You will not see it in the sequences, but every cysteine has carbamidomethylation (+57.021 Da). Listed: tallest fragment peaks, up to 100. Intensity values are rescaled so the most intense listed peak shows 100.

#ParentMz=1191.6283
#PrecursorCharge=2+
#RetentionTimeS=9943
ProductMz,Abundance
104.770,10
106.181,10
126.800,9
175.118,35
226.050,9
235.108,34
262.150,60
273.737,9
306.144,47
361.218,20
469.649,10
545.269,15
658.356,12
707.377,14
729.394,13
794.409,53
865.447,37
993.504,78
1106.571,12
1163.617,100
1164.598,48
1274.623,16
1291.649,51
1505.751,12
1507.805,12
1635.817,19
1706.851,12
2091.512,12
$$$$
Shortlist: {"SFAVGTLAETIQGLGAASAQFVSR via the M+1 peak": 0.85}
Mods: none
Calculated monoisotopic mass: 2380.2387 Da
Protein's organism: Homo sapiens
Observed mass: 2381.242 Da (M+1 peak)
Fragment matches:
175.118 y1
235.108 b2
262.150 y2
306.144 b3
361.218 y3
545.269 b6-H2O
658.356 b7-H2O
707.377 y6
729.394 b8-H2O
794.409 y7
865.447 y8
993.504 y10
1163.617 y12

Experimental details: The sample was sourced from Homo sapiens. The sample: strain: primary erythroid progenitor (CFU-E) cells; material: whole cell lysate; clinical group: healthy donor; treatment: unstimulated, growth factor deprived; method: label-free LC-MS/MS, Q Exactive. The protease here was trypsin. Precursor fragmentation: HCD.